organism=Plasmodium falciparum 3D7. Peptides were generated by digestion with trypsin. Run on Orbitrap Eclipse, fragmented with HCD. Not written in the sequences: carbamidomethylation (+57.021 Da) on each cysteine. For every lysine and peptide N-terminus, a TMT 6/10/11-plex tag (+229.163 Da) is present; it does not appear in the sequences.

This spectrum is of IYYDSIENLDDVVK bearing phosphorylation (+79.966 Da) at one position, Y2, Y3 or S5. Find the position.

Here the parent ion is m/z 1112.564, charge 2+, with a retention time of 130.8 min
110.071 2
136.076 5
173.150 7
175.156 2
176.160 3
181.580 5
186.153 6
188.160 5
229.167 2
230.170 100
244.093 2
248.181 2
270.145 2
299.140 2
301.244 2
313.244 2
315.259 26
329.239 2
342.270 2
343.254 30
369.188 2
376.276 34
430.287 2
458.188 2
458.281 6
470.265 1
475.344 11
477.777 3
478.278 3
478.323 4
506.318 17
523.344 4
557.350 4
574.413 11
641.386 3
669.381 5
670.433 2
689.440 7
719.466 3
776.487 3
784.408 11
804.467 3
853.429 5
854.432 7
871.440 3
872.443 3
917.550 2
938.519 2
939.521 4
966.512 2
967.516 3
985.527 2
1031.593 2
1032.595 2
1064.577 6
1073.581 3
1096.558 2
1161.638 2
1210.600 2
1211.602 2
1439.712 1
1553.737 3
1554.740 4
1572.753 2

Result: site S5, IYYDS(ph)IENLDDVVK. S5 fits b3 at 669.381 and b4 at 784.408; the alternative, Y3, fails to. S5 fits b2 at 506.318, b3 at 669.381 and b4 at 784.408; the alternative, Y2, fails to.

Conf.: 0.99
Interpreted peaks: immonium Y 136.076, intact tag 230.170, EN internal 244.093, a1 315.259, b1 343.254, y1 376.276, NLDD internal 458.188, IENL internal 470.265, y2 475.344, a2 478.323, b2 506.318, y3 574.413, a3 641.386, b3 669.381, y4 689.440, b4 784.408, y5 804.467, b5-H3PO4 853.429, y6 917.550, b6-H3PO4 966.512, y7 1031.593, y7 M+1 1032.595